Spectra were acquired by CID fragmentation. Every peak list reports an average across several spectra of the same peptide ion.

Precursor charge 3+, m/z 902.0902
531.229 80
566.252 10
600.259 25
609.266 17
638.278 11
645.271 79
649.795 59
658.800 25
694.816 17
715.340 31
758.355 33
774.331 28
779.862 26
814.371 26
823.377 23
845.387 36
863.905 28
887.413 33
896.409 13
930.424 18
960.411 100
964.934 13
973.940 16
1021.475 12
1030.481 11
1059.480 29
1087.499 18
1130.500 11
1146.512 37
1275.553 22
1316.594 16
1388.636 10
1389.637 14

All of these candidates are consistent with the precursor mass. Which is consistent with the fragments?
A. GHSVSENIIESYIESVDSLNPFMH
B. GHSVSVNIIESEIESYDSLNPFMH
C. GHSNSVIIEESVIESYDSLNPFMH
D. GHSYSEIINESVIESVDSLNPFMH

D
b and y ions matched: 20 for A, 9 for B, 9 for C and 24 for D.

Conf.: high, 99%
Interpreted peaks: 531.229 y4 | 600.259 b11-H2O++ | 609.266 b11++ | 638.278 y11++ | 645.271 y5 | 649.795 b12-H2O++ | 658.800 b12++ | 694.816 y12++ | 715.340 b13++ | 758.355 y6 | 774.331 b7 | 779.862 b14++ | 814.371 b15-H2O++ | 823.377 b15++ | 845.387 y7 | 863.905 b16-H2O++ | 887.413 b8 | 896.409 p-NH3+++ | 930.424 b17++ | 960.411 y8 | 964.934 b18-H2O++ | 973.940 b18++ | 1021.475 b19-H2O++ | 1030.481 b19++ | 1059.480 y9 | 1087.499 b20++ | 1130.500 b10 | 1146.512 y10 | 1275.553 y11 | 1316.594 b12 | 1388.636 y12 | 1389.637 y12 M+1